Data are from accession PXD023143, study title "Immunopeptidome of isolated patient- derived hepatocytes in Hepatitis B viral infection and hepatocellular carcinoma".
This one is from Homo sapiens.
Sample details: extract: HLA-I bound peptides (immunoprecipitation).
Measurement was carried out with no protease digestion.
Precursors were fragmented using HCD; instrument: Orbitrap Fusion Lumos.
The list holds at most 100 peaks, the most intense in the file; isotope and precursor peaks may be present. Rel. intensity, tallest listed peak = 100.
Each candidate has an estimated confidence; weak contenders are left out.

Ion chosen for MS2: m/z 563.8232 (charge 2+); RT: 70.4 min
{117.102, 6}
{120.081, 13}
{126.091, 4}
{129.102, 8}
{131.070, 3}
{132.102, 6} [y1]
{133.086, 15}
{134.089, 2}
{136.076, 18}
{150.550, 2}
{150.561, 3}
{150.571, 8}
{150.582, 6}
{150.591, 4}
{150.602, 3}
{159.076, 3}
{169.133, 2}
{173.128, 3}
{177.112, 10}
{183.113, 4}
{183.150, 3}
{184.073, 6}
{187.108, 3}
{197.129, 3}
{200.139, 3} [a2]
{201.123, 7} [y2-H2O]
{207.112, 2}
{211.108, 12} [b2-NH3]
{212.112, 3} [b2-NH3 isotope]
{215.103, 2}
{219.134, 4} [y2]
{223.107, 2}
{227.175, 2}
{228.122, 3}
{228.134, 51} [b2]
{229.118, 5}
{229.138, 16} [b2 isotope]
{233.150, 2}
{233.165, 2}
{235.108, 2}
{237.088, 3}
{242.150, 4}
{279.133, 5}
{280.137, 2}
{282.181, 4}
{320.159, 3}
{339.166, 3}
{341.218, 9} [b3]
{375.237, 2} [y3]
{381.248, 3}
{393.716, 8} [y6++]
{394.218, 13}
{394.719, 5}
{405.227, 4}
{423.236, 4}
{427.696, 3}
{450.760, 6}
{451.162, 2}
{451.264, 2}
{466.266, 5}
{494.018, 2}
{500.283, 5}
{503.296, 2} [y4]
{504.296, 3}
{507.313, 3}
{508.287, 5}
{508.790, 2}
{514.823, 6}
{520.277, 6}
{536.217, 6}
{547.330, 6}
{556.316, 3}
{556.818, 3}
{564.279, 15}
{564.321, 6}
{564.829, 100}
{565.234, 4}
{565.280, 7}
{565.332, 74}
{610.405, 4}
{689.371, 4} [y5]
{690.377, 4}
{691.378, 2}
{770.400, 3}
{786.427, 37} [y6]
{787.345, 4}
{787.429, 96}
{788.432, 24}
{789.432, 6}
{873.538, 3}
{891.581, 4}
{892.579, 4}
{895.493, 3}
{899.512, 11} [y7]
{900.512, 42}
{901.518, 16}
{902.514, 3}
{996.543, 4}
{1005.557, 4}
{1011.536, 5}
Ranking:
1) VQLPWQRSI, confident
Molecular formula: C52H83N15O13
Mass error: +2.1 ppm
Backbone bonds with an ion: 7 of 8
Protein: Utrophin (UTRN, P46939)